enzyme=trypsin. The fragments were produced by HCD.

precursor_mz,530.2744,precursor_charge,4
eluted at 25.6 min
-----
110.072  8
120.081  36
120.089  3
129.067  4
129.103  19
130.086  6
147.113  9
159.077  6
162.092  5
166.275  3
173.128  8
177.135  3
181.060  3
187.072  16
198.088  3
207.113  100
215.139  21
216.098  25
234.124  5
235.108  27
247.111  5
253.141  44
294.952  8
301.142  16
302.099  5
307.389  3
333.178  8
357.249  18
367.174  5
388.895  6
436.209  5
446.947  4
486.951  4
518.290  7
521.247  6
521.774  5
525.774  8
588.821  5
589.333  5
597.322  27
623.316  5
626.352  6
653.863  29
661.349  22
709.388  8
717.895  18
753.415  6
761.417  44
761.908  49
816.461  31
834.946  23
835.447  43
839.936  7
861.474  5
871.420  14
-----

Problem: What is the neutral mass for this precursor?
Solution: 2117.068 Da. Working: subtract the proton mass 1.00728 from the m/z, then multiply by 4.

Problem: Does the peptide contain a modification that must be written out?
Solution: No, nothing to report.

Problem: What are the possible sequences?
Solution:
  SFTNFSQLSAHAKTHKGEK, 99%

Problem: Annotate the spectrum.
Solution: 147.113 is y1, 333.178 is y3, 518.290 is y9++, 597.322 is y11++, 653.863 is y12++, 717.895 is y13++, 761.417 is y14++, 834.946 is y15++, 235.108 is b2, 129.103 is y1-H2O, 130.086 is y1-NH3, 709.388 is y13-NH3++, 207.113 is a2, 525.774 is parent-H2O++++, 159.077 is SA internal, 187.072 is GE internal, 198.088 is TN-H2O internal, 216.098 is TN internal, 367.174 is SAHA internal, 110.072 is Imm-H, 120.081 is Imm-F, 835.447 is y15++ M+1

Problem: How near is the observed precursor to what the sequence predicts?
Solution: From the calculated m/z, 530.2736, an error of +1.5 ppm follows.

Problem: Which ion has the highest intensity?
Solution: That's a2 at m/z 207.113, in other words the first 2 residues (SF), charge 1+, minus CO.

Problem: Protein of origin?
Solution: Zinc finger protein 562 (ZNF562, Q6V9R5), residues 268 to 286.

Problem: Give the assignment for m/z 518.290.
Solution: The ion observed at m/z 518.290 is y9++. It represents the last 9 residues (HAKTHKGEK), charge 2+.